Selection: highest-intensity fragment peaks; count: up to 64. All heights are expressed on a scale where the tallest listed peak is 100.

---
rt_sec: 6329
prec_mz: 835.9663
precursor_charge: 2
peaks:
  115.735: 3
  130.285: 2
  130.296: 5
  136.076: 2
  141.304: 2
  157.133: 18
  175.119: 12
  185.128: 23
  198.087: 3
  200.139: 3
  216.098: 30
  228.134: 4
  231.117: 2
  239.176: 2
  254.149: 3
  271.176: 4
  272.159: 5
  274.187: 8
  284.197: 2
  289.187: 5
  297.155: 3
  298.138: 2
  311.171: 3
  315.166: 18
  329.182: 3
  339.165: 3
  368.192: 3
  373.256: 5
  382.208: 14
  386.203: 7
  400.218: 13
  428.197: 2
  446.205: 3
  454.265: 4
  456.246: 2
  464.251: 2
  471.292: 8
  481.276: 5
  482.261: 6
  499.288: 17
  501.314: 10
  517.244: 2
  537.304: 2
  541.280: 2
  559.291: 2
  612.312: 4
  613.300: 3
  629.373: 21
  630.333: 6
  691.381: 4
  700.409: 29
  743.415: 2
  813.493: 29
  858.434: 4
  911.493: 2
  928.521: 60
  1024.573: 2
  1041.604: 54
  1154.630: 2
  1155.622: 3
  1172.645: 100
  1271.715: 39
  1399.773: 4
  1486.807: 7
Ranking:
- ALSQVMLDLAQQVVR - high
Chemical formula: C72H127N21O22S
Precursor mass error: -0.3 ppm
Backbone bonds with an ion: 13 of 14
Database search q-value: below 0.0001
Source protein: Arginine biosynthesis bifunctional protein ArgJ (argJ, A1B590)
Protein positions: 320-334
Protein's organism: Paracoccus denitrificans
Precursor neutral mass: 1669.918 Da
Marked peaks: y10 (1172.645) | y8 (928.521) | y9 (1041.604) | y11 (1271.715) | internal-SQ (216.098) | y6 (700.409) | y7 (813.493) | b2 (185.128) | y5 (629.373) | a2 (157.133) | internal-SQV (315.166) | b5 (499.288) | b4-H2O (382.208) | b4 (400.218) | y1 (175.119) | y4 (501.314) | y2 (274.187) | a5 (471.292) | y13 (1486.807) | b6 (630.333) | b5-NH3 (482.261) | y3 (373.256) | b3 (272.159) | b5-H2O (481.276) | internal-QV (228.134) | y12 (1399.773) | b8 (858.434) | b6-H2O (612.312) | y12-H2O^2 (691.381) | internal-QV-CO (200.139) | internal-SQ-H2O (198.087) | internal-SQVM (446.205) | internal-LSQ (329.182) | y10-NH3 (1155.622) | internal-LSQ-H2O (311.171) | b3-H2O (254.149) | b6-NH3 (613.300) | internal-SQV-H2O (297.155) | y8-NH3 (911.493) | b7 (743.415) | y9-NH3 (1024.573) | internal-VM (231.117) | y8-NH3^2 (456.246) | y10-H2O (1154.630)

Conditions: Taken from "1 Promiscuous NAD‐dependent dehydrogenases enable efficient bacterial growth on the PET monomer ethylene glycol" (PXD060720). Organism of origin: Paracoccus denitrificans SD1. Experimental condition: material: cells. Cleaved with trypsin. For these measurements the instrument was Orbitrap Exploris 480 and fragmentation was done by HCD.